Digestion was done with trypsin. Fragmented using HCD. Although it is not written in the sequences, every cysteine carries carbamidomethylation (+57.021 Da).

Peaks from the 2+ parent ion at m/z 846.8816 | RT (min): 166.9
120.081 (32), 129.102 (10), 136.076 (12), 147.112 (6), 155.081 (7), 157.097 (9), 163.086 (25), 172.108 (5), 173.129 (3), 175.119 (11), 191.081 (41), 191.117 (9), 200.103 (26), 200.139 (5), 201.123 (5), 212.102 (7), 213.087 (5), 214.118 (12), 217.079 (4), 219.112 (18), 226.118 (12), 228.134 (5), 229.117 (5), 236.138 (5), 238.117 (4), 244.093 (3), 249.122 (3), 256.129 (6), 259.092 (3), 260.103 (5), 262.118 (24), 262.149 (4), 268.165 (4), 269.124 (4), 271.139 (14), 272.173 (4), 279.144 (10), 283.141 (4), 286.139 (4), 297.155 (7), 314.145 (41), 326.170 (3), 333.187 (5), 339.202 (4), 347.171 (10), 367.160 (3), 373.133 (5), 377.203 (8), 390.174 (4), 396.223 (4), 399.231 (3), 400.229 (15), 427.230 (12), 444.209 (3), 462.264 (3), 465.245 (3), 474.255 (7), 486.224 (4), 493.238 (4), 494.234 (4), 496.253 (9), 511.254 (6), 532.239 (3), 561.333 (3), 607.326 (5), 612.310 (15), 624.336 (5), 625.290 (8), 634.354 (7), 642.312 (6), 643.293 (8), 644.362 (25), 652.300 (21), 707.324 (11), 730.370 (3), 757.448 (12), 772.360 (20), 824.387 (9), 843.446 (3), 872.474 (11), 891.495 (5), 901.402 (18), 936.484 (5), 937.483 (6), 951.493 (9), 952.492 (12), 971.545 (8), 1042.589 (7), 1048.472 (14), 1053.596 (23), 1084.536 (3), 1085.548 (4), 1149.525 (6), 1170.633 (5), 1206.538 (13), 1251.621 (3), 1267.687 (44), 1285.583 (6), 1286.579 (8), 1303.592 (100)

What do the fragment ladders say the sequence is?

The 2+ precursor at m/z 846.8816 corresponds to a neutral mass of 1691.749 Da.

Beginning at water plus a proton (19.018), read the y ions from the C-terminus:
y1 175.119: +156.101 = R
y2 262.149: +87.030 = S
y3 333.187: +71.038 = A
y4 496.253: +163.066 = Y
y5 625.290: +129.037 = E
y6 772.360: +147.070 = F
y7 901.402: +129.042 = E
y8 1048.472: +147.070 = F
y9 1149.525: +101.053 = T
y10 1206.538: +57.013 = G
y11 1303.592: +97.054 = P
Gap between the last y ion and the whole peptide (MH+): 389.16 = residues not identified by this step

b ladder (N-terminus first), start = proton (1.007):
b1 191.081: +190.074 = F with the terminal +43.01
b2 262.118: +71.037 = A
b3 390.174: +128.056 = Q

Peptide matched to the spectrum: (+43.01)-FAQPGTFEFEYASR, computed mass 1691.758 Da.

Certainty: near certain, 99%
Annotated peaks: immonium F = 120.081, immonium Y = 136.076, a1 = 163.086, y1 = 175.119, b1 = 191.081, int PGT-H2O = 238.117, int PGT = 256.129, b2 = 262.118, y2 = 262.149, int QPG = 283.141, int AQP = 297.155, y3 = 333.187, b3 = 390.174, y4 = 496.253, int PGTFE = 532.239, y5 = 625.290, y11-H2O++ = 643.293, y11++ = 652.300, y12-H2O++ = 707.324, y6 = 772.360, y7 = 901.402, y8 = 1048.472, y9 = 1149.525, y10 = 1206.538, y11-H2O = 1285.583, y11-H2O M+1 = 1286.579, y11 = 1303.592